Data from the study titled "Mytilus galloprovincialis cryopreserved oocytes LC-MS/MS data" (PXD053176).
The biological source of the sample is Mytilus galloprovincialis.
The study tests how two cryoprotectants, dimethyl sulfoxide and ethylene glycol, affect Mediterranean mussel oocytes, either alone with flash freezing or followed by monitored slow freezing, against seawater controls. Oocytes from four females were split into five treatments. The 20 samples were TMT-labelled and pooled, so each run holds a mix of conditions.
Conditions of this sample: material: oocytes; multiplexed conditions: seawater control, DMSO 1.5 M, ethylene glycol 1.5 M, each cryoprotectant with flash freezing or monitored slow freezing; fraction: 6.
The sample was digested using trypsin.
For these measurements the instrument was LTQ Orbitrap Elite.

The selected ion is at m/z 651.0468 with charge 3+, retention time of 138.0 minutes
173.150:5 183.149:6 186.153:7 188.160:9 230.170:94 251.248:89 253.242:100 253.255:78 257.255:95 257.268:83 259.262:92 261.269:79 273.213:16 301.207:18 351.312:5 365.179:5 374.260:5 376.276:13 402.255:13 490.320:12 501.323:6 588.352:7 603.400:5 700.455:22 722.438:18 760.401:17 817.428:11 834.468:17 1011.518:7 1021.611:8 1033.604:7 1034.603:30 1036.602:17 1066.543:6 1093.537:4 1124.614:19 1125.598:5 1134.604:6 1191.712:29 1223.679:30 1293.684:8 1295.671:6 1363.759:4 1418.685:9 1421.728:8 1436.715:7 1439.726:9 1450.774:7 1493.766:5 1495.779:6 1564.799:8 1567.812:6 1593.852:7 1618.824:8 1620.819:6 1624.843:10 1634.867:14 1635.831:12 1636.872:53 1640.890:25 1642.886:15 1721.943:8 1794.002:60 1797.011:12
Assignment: unassigned